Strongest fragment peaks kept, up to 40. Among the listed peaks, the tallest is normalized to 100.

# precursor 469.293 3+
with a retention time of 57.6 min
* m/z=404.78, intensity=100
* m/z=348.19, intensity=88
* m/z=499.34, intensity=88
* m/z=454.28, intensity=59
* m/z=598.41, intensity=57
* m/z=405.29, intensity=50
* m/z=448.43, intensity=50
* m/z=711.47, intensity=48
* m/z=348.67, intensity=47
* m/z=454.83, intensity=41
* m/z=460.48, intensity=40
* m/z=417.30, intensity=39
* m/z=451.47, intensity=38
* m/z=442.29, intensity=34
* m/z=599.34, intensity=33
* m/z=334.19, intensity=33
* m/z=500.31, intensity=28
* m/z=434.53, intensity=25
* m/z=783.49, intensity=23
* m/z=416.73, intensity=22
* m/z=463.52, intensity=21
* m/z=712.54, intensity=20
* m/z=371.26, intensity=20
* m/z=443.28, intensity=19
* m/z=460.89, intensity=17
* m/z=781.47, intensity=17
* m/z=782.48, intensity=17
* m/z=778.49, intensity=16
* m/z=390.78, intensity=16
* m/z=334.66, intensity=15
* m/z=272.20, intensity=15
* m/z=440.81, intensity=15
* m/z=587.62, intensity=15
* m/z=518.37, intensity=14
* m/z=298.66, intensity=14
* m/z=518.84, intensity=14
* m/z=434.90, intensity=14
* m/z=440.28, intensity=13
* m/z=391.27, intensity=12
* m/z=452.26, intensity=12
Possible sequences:
1. (+304.21)-HGPVLVQVPR, 99%
Modified residues: a TMTpro tag on the N-terminus
Molecular formula: C58[13C]7H109N17[15N]2O15
Monoisotopic mass: 1404.8526 Da
Backbone bonds with an ion: 6 of 9
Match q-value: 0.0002
From protein: Probable replication restart protein PriA (priA, A0A291Q3T6)
Organism: Streptomyces formicae
Residues whose order the peaks leave open: G2-P3, V6-Q7, P9-R10
Annotation: 272.20 is y2+, 371.26 is y3+, 598.41 is y5+, 711.47 is y6+, 442.29 is b1+, 298.66 is b3++, 348.19 is b4++, 404.78 is b5++, 518.37 is b7++, 454.28 is y8++ or b6++, 499.34 is y4+ or b2+, 463.52 is prec-H2O+++, 712.54 is y6+ iso1

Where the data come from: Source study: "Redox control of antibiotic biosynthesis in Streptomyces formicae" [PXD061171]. Sample from Streptomyces formicae. Sample details: material: whole-cell biomass; medium: SFM agar; time: 5 days growth. Digestion protease: trypsin. The mass spectrometer used was Orbitrap Eclipse, with CID as the fragmentation method. Fragment m/z values are accurate only to about 0.5.